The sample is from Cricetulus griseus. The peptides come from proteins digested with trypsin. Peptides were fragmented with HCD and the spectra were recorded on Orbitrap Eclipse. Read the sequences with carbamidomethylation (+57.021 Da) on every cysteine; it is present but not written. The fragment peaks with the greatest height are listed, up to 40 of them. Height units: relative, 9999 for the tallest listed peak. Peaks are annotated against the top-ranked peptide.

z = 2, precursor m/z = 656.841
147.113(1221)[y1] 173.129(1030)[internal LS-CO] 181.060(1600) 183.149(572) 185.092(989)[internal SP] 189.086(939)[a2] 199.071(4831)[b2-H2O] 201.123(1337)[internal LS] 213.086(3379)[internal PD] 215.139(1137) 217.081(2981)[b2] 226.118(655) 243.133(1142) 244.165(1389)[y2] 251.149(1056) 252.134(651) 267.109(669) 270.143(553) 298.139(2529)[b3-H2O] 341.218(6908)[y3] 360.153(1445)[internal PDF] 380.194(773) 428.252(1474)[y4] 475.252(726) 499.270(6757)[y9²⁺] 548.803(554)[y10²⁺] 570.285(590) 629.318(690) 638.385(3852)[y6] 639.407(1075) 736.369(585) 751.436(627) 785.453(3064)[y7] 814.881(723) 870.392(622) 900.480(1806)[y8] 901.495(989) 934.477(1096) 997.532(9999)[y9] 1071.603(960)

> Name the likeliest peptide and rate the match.
ESVPDFPLSPPK (prob. 0.99)

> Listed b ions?
b2.

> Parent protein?
1-alkyl-2-acetylglycerophosphocholine esterase (H671_2g6450, A0A061IHN3), residues 498 to 509; the same sequence is also encoded elsewhere (other genes: 1).

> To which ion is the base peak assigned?
At m/z 997.532: y9, corresponding to the last 9 residues (PDFPLSPPK), charge 1+.